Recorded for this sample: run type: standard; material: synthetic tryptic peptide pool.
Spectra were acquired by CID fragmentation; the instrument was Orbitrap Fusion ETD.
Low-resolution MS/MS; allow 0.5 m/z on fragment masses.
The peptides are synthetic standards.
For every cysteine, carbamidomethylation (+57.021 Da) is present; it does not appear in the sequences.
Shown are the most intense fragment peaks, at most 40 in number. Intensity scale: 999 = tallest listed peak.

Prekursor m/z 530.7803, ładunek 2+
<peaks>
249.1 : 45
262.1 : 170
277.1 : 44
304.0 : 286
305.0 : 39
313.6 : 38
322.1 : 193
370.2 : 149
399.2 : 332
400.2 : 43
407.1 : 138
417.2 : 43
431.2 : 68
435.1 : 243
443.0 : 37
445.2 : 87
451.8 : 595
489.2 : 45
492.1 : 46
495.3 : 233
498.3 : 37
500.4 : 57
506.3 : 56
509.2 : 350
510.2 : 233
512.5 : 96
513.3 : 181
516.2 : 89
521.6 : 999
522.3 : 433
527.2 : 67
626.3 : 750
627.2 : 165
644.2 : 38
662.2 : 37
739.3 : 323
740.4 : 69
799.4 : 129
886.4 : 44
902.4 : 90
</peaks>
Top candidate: ASYLVQHSR
Estimated confidence: secure
PTMs: none | Chemical formula: C46H73N15O14 | Intensity explained: 75% | Bonds covered: 8 of 8 | Order not shown by the fragments: none
Identified fragments: parent-H2O 2+ 521.6 | y5 626.3 | y7 2+ 451.8 | y3 399.2 | y6 739.3 | b3-H2O 304.0 | b4 435.1 | y8 2+ 495.3 | b3 322.1 | y2 262.1 | y5 iso1 627.2 | y6 2+ 370.2 | a4 407.1 | b7 799.4 | y7 902.4 | b5-H2O 516.2 | y6 iso1 740.4 | y4 527.2 | a5 506.3 | b8 886.4 | y3 iso1 400.2 | b4-H2O 417.2 | y5 2+ 313.6 | b6-H2O 644.2 | b6 662.2